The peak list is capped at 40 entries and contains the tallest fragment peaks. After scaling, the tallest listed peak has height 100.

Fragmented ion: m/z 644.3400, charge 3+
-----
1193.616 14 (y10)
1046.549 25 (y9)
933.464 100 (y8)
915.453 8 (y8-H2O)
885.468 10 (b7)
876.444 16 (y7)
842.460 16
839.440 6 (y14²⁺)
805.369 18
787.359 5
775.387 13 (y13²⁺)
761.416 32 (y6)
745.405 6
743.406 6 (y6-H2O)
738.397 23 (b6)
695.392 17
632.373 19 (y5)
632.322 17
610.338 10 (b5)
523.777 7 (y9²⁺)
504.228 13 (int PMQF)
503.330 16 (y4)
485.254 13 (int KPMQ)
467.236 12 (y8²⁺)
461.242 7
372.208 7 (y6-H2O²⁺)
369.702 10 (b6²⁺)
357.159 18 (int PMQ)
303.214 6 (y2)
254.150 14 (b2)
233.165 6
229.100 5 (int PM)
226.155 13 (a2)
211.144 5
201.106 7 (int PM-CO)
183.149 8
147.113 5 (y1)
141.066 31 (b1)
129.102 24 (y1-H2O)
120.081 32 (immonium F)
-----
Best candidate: (carb)-PIKPMQFLGDEETVRK
Reliability: 99%
Chemical formula: C85H139N23O26S | Precursor error: -0.0 ppm | Matched intensity: 83% | From protein: Phosphoglycerate mutase 1 (PGAM1, P18669) | Protein's organism: Homo sapiens | Measured neutral mass: 1929.998 Da

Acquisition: Derived from Homo sapiens. Sample details: clinical group: histologically normal; time: adult; material: CD4+ T cells; extract: basic reversed-phase peptide fractionation; method: basic reversed-phase fractionation, LTQ Orbitrap Elite; fraction: 20. The proteins were cleaved with trypsin. Peptide fragmentation: HCD.